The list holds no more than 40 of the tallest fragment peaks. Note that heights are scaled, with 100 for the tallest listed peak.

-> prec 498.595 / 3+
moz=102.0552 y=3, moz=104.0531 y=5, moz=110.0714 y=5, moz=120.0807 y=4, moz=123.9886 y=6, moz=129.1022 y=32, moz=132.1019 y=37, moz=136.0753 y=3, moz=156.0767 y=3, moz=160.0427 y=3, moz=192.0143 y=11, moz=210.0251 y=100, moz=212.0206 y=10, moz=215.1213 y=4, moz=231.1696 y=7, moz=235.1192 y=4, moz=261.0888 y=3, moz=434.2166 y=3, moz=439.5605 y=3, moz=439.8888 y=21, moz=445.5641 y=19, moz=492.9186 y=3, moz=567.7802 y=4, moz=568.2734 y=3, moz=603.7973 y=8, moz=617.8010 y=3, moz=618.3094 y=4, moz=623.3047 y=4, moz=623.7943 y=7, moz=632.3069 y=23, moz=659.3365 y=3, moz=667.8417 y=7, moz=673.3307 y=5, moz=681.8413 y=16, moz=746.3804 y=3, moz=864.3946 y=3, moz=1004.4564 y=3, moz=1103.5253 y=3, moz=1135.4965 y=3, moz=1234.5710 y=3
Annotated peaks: immonium E at 102.06, immonium M at 104.05, y1 at 132.10, y2 at 231.17, precursor-NH3+++ at 492.92, b10++ at 567.78, b11-H2O++ at 623.30, b11-NH3++ at 623.79, b11++ at 632.31, b12-NH3++ at 673.33, b12++ at 681.84, b7 at 864.39
Leading candidate: KMEESMKKAAEVL, 90%
Modifications: none
Molecular formula: C63H112N16O21S2
Monoisotopic mass: 1492.7629 Da
Share of listed intensity explained: 29%
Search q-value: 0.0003
From protein: Heterogeneous nuclear ribonucleoprotein M (HNRNPM, P52272)
Position in protein: 120-132
Organism: Homo sapiens
Observed mass: 1492.763 Da

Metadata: Source organism: Homo sapiens. Experimental condition: material: prefrontal cortex, sarkosyl-insoluble filament extract; clinical group: FTLD-TDP type C; extract: sarkosyl-insoluble, chymotrypsin digest; fraction: 2. The protease here was chymotrypsin. The peptide ions were fragmented by HCD; the mass spectrometer was Q Exactive Plus.